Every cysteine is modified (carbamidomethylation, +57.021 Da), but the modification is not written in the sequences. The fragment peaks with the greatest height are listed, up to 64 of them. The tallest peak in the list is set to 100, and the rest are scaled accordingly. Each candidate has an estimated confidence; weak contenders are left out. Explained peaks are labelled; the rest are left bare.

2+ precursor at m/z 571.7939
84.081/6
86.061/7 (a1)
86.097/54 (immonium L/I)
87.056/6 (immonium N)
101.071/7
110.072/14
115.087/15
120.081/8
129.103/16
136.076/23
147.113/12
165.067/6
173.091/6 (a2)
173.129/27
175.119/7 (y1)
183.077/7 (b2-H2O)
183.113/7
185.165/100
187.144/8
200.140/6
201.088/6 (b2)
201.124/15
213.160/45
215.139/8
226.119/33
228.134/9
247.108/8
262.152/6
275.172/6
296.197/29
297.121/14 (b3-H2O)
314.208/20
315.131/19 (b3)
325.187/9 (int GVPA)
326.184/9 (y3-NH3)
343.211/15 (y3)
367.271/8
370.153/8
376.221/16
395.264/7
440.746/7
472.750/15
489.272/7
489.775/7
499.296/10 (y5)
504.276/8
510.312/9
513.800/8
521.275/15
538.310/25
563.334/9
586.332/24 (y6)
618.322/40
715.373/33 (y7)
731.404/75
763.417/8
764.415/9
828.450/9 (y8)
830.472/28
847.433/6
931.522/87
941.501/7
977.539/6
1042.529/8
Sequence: (+42.01)-ASNLESGVPAR (prob. 85%)
Precursor error: +0.4 ppm | Intensity explained: 21% | Cleavages seen: 7 of 10 | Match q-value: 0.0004 | Precursor neutral mass: 1141.573 Da | Residues whose order the peaks leave open: A1-S2, G7-V8, P9-A10

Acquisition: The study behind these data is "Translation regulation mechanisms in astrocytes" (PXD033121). Sample species: Mus musculus. Proteolytic enzyme: trypsin. Mass spectrometer: Q Exactive HF. Fragmentation method: HCD.